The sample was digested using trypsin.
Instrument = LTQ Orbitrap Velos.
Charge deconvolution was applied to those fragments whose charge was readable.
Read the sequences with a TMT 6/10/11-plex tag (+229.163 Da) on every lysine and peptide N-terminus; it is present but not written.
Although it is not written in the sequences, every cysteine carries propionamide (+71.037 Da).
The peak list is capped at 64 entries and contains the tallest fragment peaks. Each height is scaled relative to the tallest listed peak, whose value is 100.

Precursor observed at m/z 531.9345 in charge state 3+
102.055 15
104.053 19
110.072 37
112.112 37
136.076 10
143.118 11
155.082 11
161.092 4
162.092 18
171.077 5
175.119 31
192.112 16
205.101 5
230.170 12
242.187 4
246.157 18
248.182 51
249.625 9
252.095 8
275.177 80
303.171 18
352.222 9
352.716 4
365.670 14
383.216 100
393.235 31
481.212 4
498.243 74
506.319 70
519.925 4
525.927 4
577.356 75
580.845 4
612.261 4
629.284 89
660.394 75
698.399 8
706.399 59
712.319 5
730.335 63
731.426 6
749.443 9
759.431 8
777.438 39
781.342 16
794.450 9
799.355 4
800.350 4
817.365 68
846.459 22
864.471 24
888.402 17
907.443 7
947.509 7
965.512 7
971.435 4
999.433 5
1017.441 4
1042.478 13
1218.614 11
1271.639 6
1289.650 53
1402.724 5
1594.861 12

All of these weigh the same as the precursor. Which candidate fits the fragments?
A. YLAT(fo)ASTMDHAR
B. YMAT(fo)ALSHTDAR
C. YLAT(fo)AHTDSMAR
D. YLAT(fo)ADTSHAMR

YLAT(fo)ASTMDHAR (A). In terms of matched b and y ions, the counts are 19 for A, 3 for B, 10 for C and 9 for D.

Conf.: fairly high, 90%
Peak assignments: y1 = 175.12 | y2 = 246.16 | y3 = 383.22 | y3²⁺ = 192.11 | y4 = 498.24 | y4²⁺ = 249.63 | y5 = 629.28 | y6 = 730.34 | y6²⁺ = 365.67 | y7 = 817.37 | y8 = 888.40 | y9 = 1017.44 | b1 = 393.24 | b2 = 506.32 | b3 = 577.36 | b4 = 706.40 | b5 = 777.44 | b6 = 864.47 | b7 = 965.51 | y4-NH3 = 481.21 | y5-NH3 = 612.26 | y6-H2O = 712.32 | y7-H2O = 799.36 | y9-H2O = 999.43 | b5-H2O = 759.43 | b6-H2O = 846.46 | b7-H2O = 947.51 | a5 = 749.44 | parent-H2O³⁺ = 525.93 | imm(M) = 104.05 | imm(H) = 110.07 | imm(Y) = 136.08 | whole tag = 230.17